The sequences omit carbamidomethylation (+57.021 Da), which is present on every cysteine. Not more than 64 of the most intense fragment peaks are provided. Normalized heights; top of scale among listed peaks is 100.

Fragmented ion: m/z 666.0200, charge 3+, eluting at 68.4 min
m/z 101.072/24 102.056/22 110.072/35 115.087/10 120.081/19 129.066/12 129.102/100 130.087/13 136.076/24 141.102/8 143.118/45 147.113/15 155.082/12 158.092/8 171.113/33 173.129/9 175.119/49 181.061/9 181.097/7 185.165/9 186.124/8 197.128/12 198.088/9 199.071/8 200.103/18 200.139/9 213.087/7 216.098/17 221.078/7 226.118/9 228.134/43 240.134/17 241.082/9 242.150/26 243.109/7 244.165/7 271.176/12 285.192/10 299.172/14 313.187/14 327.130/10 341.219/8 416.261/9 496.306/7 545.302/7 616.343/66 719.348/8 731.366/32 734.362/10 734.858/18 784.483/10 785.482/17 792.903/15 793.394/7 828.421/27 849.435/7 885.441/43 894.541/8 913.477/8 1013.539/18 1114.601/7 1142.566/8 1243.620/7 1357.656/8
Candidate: VAGALVQNTEKGPN[Deamidated]AEQLR
Confidence in the match: firm
Lower-ranked matches: none
Modifications: deamidation on N14
Calculated mass: 1995.0385 Da
Error: -0.2 ppm
Explained intensity: 62%
Bonds covered: 15 of 18
Protein match: Serine/threonine-protein phosphatase 6 regulatory subunit 1 (PPP6R1, Q9UPN7)
Residues: 470-488
Precursor neutral mass: 1995.038 Da
Identified fragments:
y1	175.119
y3	416.261
y4	545.302
y5	616.343
y6	731.366
y7	828.421
y8	885.441
y9	1013.539
y10	1142.566
y11	1243.620
y12	1357.656
y14 2+	792.903
y15 2+	849.435
y17 2+	913.477
b2	171.113
b3	228.134
b4	299.172
y1-NH3	158.092
y2-NH3	271.176
y13-H2O 2+	734.362
y13-NH3 2+	734.858
a2	143.118
a3	200.139
int(AG)	129.066
int(GP)	155.082
int(KG)	186.124
int(NT-H2O)	198.088
int(AGA)	200.103
int(PN[Deamidated])	213.087
int(NT)	216.098
int(QL)	242.150
int(QN)	243.109
int(AGAL)	313.187
int(LVQ)	341.219
immonium Q	101.072
immonium E	102.056

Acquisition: Origin (species): Homo sapiens. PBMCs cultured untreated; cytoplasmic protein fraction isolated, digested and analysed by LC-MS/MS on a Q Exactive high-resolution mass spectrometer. Digested with trypsin. Precursors were fragmented using HCD.